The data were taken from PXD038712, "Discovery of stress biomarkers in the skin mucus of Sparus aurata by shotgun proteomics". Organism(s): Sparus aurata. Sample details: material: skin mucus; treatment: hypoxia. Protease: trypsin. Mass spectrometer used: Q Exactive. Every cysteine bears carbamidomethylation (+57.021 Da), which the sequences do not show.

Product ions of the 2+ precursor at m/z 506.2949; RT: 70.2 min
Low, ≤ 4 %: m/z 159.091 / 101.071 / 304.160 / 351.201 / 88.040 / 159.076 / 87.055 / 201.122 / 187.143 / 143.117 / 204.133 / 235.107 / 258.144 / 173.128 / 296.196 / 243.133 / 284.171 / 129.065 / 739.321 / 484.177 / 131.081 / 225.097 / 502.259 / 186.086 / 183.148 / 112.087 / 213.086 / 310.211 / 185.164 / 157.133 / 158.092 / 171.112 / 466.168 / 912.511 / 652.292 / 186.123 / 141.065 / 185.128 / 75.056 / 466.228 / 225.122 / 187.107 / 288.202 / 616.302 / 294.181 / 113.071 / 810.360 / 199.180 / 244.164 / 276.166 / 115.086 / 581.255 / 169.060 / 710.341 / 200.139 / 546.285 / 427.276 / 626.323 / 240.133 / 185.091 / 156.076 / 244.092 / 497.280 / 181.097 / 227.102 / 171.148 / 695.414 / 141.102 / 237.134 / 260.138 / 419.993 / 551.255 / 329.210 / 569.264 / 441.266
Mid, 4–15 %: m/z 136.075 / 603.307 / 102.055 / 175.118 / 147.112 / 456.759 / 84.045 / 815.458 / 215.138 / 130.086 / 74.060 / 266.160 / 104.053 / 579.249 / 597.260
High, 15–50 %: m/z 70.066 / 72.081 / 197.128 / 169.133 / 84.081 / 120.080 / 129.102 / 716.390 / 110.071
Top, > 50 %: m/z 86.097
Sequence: VPVLGLEER
Conf.: 99%
Mods: none; Precursor mass error: -0.8 ppm; Share of listed intensity explained: 56%; Taxon: Sparus aurata; Residues whose order the peaks leave open: L6-E7
Identified fragments:
- 70.066: imm(P)
- 72.081: imm(V)
- 84.045: imm(E-18)
- 86.097: imm(L/I)
- 102.055: imm(E)
- 112.087: imm(R-17)
- 143.117: LG-28 internal
- 158.092: y1-17
- 169.133: a2
- 171.112: LG internal
- 175.118: y1
- 197.128: b2
- 215.138: LE-28 internal
- 225.122: LE-18 internal
- 243.133: LE internal
- 296.196: b3
- 304.160: y2
- 310.211: PVL internal
- 456.759: y8^2
- 546.285: y4
- 603.307: y5
- 716.390: y6
- 815.458: y7
- 912.511: y8